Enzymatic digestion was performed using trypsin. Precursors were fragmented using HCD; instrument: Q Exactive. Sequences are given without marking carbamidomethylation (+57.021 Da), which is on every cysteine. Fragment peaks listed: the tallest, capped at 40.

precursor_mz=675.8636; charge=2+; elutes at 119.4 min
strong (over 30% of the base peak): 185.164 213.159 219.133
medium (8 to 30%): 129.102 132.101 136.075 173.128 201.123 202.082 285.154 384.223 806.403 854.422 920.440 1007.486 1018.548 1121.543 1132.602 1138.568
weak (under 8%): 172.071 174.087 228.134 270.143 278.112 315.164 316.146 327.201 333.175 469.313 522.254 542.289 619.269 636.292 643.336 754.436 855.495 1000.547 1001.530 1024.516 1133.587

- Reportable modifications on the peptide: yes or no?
  None to report.

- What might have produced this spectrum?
  VLNGLKETYNSL
Estimated probability: 0.99

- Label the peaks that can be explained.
  y1: 132.101
y2: 219.133
y3: 333.175
y7: 854.422
y9: 1024.516
y10: 1138.568
b2: 213.159
b3: 327.201
b4: 384.223
b7: 754.436
b8: 855.495
b9: 1018.548
b10: 1132.602
y2-H2O: 201.123
y3-H2O: 315.164
y3-NH3: 316.146
y10-NH3: 1121.543
b9-H2O: 1000.547
b9-NH3: 1001.530
a2: 185.164
NG internal: 172.071
NS-CO internal: 174.087
NS internal: 202.082
LN internal: 228.134
YN internal: 278.112
LNG internal: 285.154
KETY internal: 522.254
Y immonium: 136.075

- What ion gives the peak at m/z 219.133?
  m/z 219.133: y2, the last 2 residues (SL), charge 1+.

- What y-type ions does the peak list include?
  y1, y2, y3, y7, y9 and y10.

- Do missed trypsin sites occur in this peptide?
  Uncut after K6; total 1.